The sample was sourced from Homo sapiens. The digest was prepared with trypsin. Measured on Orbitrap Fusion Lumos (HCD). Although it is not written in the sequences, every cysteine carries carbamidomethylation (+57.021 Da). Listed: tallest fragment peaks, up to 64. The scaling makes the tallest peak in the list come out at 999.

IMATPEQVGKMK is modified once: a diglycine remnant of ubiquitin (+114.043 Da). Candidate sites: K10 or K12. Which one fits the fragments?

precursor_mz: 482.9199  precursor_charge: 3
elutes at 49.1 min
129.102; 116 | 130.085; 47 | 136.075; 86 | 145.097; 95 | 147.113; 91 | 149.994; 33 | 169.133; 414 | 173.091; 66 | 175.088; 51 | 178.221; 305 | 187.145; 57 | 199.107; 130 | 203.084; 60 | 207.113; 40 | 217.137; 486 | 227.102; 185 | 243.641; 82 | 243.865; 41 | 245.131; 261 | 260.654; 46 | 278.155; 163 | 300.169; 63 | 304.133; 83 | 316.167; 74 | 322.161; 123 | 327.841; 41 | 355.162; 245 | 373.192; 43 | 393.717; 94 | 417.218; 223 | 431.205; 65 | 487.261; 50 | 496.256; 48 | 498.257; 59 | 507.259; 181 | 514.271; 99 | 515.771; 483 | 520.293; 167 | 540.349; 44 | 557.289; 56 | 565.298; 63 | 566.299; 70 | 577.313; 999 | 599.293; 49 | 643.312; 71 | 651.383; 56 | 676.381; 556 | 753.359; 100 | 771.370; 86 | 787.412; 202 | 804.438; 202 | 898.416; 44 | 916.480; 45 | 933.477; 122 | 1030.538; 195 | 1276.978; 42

Evidence: y1 at 147.113 and y2 at 278.155. Fits K10. Does not fit K12. site: K10 | peptide: IMATPEQVGK(gg)MK.

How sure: secure
Matched peaks: y1-H2O at 129.102, y1-NH3 at 130.085, AT-CO internal at 145.097, y1 at 147.113, AT internal at 173.091, MA-CO internal at 175.088, TP internal at 199.107, MA internal at 203.084, a2 at 217.137, PE internal at 227.102, b2 at 245.131, y3²⁺ at 260.654, y2 at 278.155, GK(gg) internal at 300.169, MAT internal at 304.133, b3 at 316.167, PEQ internal at 355.162, b4 at 417.218, GK(gg)M internal at 431.205, b5-H2O at 496.256, y8-NH3²⁺ at 507.259, b5 at 514.271, y8²⁺ at 515.771, y3 at 520.293, y9-H2O²⁺ at 557.289, y9²⁺ at 566.299, y4 at 577.313, b6 at 643.312, y5 at 676.381, b7-H2O at 753.359, b7 at 771.370, y6-NH3 at 787.412, y6 at 804.438, y7 at 933.477, y8 at 1030.538